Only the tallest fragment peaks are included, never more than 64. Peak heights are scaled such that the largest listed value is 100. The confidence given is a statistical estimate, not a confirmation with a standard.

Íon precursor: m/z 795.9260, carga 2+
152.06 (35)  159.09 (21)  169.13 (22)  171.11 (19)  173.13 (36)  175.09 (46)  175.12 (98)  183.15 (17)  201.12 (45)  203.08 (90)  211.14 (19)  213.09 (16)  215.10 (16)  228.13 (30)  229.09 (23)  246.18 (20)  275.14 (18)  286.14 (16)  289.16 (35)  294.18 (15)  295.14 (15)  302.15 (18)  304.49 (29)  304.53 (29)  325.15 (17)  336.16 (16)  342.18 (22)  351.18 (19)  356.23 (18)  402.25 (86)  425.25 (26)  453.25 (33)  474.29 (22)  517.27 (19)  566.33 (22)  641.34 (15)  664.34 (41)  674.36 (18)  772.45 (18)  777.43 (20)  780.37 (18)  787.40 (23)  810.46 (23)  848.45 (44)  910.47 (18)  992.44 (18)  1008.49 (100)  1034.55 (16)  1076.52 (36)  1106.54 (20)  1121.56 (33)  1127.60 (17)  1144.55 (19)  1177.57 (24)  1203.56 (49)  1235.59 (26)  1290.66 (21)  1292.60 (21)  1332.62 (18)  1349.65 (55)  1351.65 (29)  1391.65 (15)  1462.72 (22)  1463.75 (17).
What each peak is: {"y1+": 175.12, "y2+": 289.16, "y3+": 402.25, "y4+": 517.27, "y5+": 664.34, "y6+": 777.43, "y7+": 848.45, "y8+": 1008.49, "y9+": 1121.56, "y11+": 1349.65, "y12+": 1462.72, "b3+": 356.23, "y11-NH3+": 1332.62, "b4-NH3+": 453.25, "b5-NH3+": 566.33, "b8-NH3+": 910.47, "p-NH3++": 787.40, "int LNN": 342.18}
Shortlist: {"KLNNLC[Carbamidomethyl]AIFDINR": 0.99}
Mods: carbamidomethylation on C6
Bonds covered: 12 of 12
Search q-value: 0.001
Residues the ladder does not order: none

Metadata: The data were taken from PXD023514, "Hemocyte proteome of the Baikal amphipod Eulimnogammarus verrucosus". Recorded for this sample: organism: Eulimnogammarus verrucosus; material: hemocytes. The digesting enzyme was trypsin. The instrument in this experiment was Q Exactive.